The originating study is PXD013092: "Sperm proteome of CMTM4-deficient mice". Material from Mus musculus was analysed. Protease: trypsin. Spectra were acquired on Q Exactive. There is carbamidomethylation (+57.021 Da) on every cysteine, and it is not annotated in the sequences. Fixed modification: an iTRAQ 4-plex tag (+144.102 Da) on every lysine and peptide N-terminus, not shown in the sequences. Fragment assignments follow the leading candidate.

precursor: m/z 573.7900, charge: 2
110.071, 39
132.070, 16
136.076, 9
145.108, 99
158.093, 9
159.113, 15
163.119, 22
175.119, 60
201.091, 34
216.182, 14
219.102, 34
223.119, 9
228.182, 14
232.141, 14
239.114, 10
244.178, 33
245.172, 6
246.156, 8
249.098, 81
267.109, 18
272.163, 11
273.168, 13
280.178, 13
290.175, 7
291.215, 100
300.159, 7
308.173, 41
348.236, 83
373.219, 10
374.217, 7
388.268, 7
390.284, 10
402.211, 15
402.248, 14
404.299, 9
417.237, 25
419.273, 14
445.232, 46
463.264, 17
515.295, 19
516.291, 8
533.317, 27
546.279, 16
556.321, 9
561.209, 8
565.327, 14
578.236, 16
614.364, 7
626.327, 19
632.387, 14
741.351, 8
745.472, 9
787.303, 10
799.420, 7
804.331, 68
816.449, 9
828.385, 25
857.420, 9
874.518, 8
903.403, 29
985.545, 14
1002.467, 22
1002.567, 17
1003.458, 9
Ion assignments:
175.119	y1 +R
578.236	y4 +NCE
804.331	y6 +PE
903.403	y7 +V
244.178	b1 +V
158.093	y1-NH3
561.209	y4-NH3
787.303	y6-NH3
216.182	a1
145.108	tag ion
Peptide: VVPENCER
Conf.: 0.95
Could also be: none
Modifications: only the fixed ones; Formula: C44[13C]3H79N14[15N]O16S; Calculated monoisotopic mass: 1145.5621 Da; Mass error: +2.9 ppm; Share of listed intensity explained: 25%; Protein match: Peptidyl-prolyl cis-trans isomerase FKBP9 (Fkbp9, Q9Z247); Residues: 266-273; Observed mass: 1145.565 Da